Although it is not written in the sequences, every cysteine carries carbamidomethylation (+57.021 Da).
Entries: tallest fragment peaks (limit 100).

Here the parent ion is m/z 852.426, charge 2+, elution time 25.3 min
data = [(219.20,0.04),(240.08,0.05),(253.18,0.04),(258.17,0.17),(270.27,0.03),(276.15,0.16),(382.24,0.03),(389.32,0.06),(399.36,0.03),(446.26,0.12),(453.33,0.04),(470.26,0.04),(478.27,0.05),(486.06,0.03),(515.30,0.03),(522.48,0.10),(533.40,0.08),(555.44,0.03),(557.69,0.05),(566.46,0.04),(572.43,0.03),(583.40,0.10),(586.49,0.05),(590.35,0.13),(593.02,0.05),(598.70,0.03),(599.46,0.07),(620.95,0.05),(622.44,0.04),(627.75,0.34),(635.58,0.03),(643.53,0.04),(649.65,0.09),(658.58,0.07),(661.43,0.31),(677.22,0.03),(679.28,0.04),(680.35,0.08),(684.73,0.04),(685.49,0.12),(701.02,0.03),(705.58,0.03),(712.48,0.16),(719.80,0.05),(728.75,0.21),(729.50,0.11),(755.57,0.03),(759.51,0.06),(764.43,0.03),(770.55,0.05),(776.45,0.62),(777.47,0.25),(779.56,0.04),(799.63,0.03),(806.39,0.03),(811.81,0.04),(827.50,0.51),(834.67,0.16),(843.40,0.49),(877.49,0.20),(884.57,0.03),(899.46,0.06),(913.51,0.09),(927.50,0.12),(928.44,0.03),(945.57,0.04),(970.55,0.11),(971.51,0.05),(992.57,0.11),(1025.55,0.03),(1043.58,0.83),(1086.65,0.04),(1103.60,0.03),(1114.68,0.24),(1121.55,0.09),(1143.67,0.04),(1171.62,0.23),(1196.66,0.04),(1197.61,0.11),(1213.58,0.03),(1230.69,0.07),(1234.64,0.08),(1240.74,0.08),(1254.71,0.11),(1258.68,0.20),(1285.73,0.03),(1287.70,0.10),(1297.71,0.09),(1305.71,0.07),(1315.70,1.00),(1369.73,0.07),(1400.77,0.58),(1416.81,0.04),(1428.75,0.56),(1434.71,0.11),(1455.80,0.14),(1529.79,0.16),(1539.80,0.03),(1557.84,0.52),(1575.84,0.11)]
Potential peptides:
1. IREALEDTDAGSGIEK - 99%
Elemental formula: C70H118N20O29
Intensity explained: 73%
Backbone bonds with an ion: 14 of 15
Observed mass: 1702.837 Da
Assignments:
253.18: b2-NH3
258.17: y2-H2O
270.27: b2
276.15: y2
382.24: b3-NH3
389.32: y3
399.36: b3
446.26: y4
453.33: b4-NH3
470.26: b4
515.30: y5-H2O
522.48: b9^2
533.40: y5
555.44: a5
566.46: b5-NH3
572.43: y6-H2O
583.40: b5
590.35: y6
661.43: y7
712.48: b6
759.51: y8-NH3
776.45: y8
777.47: y8 iso1
799.63: a7
827.50: b7
843.40: precursor-H2O^2
877.49: y9
992.57: y10
1025.55: b9-H2O
1043.58: b9
1086.65: a10
1103.60: y11-H2O
1114.68: b10
1121.55: y11
1143.67: a11
1171.62: b11
1230.69: a12
1234.64: y12
1240.74: b12-H2O
1258.68: b12
1287.70: y13-H2O or a13
1297.71: b13-H2O
1305.71: y13
1315.70: b13
1400.77: a14
1416.81: y14-H2O
1428.75: b14
1434.71: y14
1529.79: a15
1539.80: b15-H2O
1557.84: b15

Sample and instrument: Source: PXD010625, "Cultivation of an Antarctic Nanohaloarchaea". Recorded for this sample: run type: fraction series; organism: Candidatus Nanohaloarchaeum antarcticus with Halorubrum lacusprofundi (enrichment co-culture); material: cells (whole cell protein extract); extract: SDS-PAGE gel slice, in-gel trypsin digest; fraction: gel slice 95-175 kDa. Enzyme: trypsin. The measurements were made on Orbitrap Fusion Lumos. Low-resolution MS/MS; allow 0.5 m/z on fragment masses.